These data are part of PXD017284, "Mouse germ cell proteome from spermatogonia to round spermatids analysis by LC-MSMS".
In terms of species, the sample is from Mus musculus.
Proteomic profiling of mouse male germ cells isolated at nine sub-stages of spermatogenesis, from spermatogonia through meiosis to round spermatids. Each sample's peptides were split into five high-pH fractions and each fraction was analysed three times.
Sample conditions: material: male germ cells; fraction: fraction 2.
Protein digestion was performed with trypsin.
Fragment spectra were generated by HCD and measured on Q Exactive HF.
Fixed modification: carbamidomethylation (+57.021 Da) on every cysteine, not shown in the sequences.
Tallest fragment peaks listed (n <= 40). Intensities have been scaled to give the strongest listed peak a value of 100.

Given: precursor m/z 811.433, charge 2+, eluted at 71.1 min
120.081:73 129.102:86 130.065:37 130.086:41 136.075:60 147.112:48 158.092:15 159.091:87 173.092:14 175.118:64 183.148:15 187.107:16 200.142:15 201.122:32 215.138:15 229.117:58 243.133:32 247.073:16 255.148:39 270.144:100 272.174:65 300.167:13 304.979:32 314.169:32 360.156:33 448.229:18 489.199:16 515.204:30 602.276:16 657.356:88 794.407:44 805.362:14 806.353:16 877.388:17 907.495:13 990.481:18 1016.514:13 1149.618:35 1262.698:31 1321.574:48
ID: LN[Deamidated]MLEIIHPGQVEK (prob. 0.98)
Modified residues: deamidation on N2
Calculated mass: 1620.8545 Da
Matched intensity: 37%
Bond coverage: 8 of 13
Protein: IQ calmodulin-binding motif-containing protein 1 (Iqcb1, Q8BP00)
Residues: 368-381
Neutral mass: 1620.851 Da
Assignments: 657.356 y6, 129.102 y1-H2O, 229.117 b2, 147.112 y1, 794.407 y7, 130.086 y1-NH3, 1149.618 y10, 360.156 b3, 201.122 a2, 1262.698 y11, 602.276 b5, 489.199 int(N[Deamidated]MLE), 907.495 y8